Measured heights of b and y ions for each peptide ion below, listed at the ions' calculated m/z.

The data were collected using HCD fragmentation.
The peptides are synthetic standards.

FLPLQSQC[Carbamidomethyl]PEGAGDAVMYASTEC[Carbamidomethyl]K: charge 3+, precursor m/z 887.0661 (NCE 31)
147.113 | 65 y1 / 261.160 | 40 b2 / 307.143 | 90 y2 / 358.213 | 20 b3 / 436.186 | 25 y3 / 471.297 | 13 b4 /
537.234 | 18 y4 / 599.355 | 26 b5 / 624.266 | 49 y5 / 686.387 | 13 b6 / 695.303 | 100 y6 / 814.446 | 4 b7 /
843.361 | 16 y16^2 / 858.366 | 65 y7 / 974.476 | 24 b8 / 989.407 | 54 y8 / 1071.529 | 4 b9 / 1088.475 | 5 y9 /
1159.512 | 20 y10 / 1200.019 | 10 y22^2 / 1200.572 | 3 b10 / 1274.539 | 14 y11 / 1328.630 | 4 b12 / 1331.561 | 13 y12 /
1459.619 | 10 y14 / 1500.679 | 2 b14 / 1571.716 | 5 b15 / 1801.825 | 2 b17

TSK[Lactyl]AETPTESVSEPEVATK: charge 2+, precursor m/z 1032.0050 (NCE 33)
147.113 | 20 y1 / 248.160 | 17 y2 / 319.198 | 32 y3 / 389.203 | 53 b3 / 418.266 | 10 y4 / 460.240 | 23 b4 /
589.283 | 11 b5 / 644.361 | 100 y6 / 690.330 | 11 b6 / 860.436 | 43 y8 / 1046.536 | 17 y10 / 1373.679 | 62 y13 /
1474.727 | 11 y14

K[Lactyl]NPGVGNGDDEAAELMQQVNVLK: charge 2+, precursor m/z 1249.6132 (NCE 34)
147.113 | 40 y1 / 260.197 | 48 y2 / 315.166 | 100 b2 / 359.265 | 23 y3 / 412.219 | 11 b3 / 469.241 | 28 b4 /
473.308 | 84 y4 / 568.309 | 18 b5 / 572.377 | 35 y5 / 700.435 | 16 y6 / 828.494 | 44 y7 / 959.534 | 40 y8 /
1072.618 | 54 y9 / 1092.534 | 60 y21^2 / 1201.661 | 39 y10 / 1226.528 | 30 b12 / 1272.698 | 40 y11 / 1343.735 | 21 y12 /
1587.805 | 15 y14

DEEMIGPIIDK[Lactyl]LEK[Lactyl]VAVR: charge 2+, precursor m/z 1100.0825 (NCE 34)
175.119 | 17 y1 / 245.077 | 59 b2 / 274.187 | 6 y2 / 345.224 | 19 y3 / 374.119 | 100 b3 / 444.293 | 9 y4 /
505.160 | 13 b4 / 644.409 | 16 y5 / 773.452 | 14 y6 / 886.536 | 13 y7 / 1086.652 | 33 y8 / 1201.679 | 35 y9 /
1314.763 | 26 y10 / 1427.847 | 5 y11 / 1524.900 | 28 y12 / 1581.921 | 64 y13 / 1695.005 | 8 y14

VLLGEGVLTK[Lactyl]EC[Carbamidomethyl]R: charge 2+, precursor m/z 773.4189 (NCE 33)
175.119 | 36 y1 / 213.160 | 100 b2 / 326.244 | 5 b3 / 383.265 | 6 b4 / 464.192 | 2 y3 / 512.308 | 4 b5 /
569.329 | 8 b6 / 668.398 | 3 b7 / 1034.530 | 31 y8 / 1220.594 | 44 y10